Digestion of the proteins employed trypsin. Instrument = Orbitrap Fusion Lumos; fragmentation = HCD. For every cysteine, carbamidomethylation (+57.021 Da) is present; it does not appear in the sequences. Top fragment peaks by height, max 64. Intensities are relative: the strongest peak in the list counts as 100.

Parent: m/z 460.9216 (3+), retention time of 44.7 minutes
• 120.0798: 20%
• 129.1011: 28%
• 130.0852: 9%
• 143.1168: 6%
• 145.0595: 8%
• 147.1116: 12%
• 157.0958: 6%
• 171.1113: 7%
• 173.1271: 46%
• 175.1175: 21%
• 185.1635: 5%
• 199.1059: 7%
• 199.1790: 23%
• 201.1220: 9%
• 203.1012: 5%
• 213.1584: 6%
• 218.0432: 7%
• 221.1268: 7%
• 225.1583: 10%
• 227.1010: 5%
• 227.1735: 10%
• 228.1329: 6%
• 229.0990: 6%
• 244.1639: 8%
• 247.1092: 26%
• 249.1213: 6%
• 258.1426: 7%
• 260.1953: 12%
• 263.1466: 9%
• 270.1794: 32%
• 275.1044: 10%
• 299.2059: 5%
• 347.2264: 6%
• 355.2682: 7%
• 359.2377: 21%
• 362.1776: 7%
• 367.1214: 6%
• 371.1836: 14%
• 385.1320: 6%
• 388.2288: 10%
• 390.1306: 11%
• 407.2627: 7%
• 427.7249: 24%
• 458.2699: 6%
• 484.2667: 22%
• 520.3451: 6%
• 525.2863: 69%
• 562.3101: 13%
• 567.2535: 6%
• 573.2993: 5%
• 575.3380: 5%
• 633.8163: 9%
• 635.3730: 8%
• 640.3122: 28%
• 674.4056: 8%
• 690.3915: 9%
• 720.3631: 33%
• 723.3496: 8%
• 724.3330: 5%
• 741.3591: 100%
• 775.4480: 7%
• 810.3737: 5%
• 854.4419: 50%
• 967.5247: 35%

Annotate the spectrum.
ion	m/z
internal GV-CO	129.1011
internal GL-CO	143.1168
b2	145.0595
internal GV	157.0958
internal GL	171.1113
y1	175.1175
internal VL-CO	185.1635
internal LI-CO	199.1790
internal VL	213.1584
internal LI	227.1735
internal GLG	228.1329
b3	258.1426
y4²⁺	263.1466
internal LGV	270.1794
y6-H2O²⁺	362.1776
y6²⁺	371.1836
y3	388.2288
y7²⁺	427.7249
y8²⁺	484.2667
y4	525.2863
y10²⁺	562.3101
y5	640.3122
y6-H2O	723.3496
y6-NH3	724.3330
y6	741.3591
y7	854.4419
y8	967.5247

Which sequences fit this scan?
* SGLGVLITDHNVR	99%

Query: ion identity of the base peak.
Peak at m/z 741.3591, assigned y6: the last 6 residues (TDHNVR), charge 1+.

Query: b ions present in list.
b2 and b3.